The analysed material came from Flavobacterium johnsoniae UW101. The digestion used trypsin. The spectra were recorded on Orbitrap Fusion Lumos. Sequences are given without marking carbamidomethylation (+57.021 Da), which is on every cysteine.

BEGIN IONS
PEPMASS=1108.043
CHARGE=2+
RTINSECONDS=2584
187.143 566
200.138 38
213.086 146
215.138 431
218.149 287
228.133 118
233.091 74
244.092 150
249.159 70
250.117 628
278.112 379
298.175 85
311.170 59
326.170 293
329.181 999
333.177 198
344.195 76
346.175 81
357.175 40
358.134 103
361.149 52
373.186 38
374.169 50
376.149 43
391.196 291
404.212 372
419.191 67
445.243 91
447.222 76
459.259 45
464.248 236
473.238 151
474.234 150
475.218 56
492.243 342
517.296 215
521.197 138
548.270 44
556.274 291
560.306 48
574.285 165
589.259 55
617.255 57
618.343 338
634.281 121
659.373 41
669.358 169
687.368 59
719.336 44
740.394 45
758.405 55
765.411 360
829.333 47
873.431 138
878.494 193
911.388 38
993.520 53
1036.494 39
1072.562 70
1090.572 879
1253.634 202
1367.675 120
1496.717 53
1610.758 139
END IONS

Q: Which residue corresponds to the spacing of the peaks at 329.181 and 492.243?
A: It works out to 163.062, which fits tyrosine (Y) (residue mass 163.063).

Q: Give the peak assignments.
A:
- b3, 329.18
- y10, 1090.57
- int. NY-28, 250.12
- a2, 187.14
- b2, 215.14
- int. NY, 278.11
- y4, 404.21
- y7, 765.41
- b4, 492.24
- y6, 618.34
- int. PDI, 326.17
- int. INY, 391.20
- y2, 218.15
- a4, 464.25
- y5, 517.30
- y11, 1253.63
- y3, 333.18
- y8, 878.49
- int. PDIFT, 574.29
- int. PDIF, 473.24
- b4-18, 474.23
- int. NE, 244.09
- int. PD, 213.09
- y14, 1610.76
- int. NENY, 521.20
- y12, 1367.68
- int. IN, 228.13
- int. NEN, 358.13
- y10-18, 1072.56
- b3-18, 311.17
- int. PDIFTI, 687.37
- b4-17, 475.22
- y9, 993.52
- y13, 1496.72
- int. YPD, 376.15
- int. INE, 357.18
- y2-18, 200.14

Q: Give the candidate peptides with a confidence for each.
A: TINYINENYPDIFTIADAK
Chance of being right: 99%

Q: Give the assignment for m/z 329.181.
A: The peak at m/z 329.181 belongs to b3, i.e. the first 3 residues (TIN), charge 1+.

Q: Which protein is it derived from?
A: Orotidine 5'-phosphate decarboxylase (pyrF, A5FHG4), residues 78 to 96.

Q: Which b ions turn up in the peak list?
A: b2, b3 and b4.

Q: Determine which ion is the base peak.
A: The peak at m/z 329.181 is assigned to b3, which represents the first 3 residues (TIN), charge 1+.